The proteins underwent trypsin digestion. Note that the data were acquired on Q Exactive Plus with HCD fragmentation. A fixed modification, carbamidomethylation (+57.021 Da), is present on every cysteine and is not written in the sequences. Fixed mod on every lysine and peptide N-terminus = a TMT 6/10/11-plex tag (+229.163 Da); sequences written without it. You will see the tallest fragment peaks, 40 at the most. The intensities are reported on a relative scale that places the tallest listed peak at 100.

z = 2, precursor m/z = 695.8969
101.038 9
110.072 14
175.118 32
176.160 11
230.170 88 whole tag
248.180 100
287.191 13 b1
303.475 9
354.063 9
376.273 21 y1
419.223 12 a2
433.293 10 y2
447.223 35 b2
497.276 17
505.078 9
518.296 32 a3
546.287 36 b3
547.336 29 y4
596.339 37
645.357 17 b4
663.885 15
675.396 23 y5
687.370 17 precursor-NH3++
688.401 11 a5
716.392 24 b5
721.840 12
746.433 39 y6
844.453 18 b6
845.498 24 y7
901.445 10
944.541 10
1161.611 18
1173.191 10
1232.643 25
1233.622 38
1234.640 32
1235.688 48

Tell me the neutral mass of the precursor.
1389.779 Da = 2 × (m/z − 1.00728).

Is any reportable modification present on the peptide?
No, nothing to report.

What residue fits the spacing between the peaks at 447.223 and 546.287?
Delta = 99.064; match: valine (V) (residue mass 99.068).

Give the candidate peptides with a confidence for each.
GCVVAQGGGK (prob. 0.99)

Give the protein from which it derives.
Protein unc-45 homolog A (UNC45A, A0A1D5P9T4), residues 668 to 677.

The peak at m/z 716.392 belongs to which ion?
The identity of the m/z 716.392 peak is b5: the first 5 residues (GCVVA), charge 1+.

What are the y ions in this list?
y1, y2, y4, y5, y6 and y7.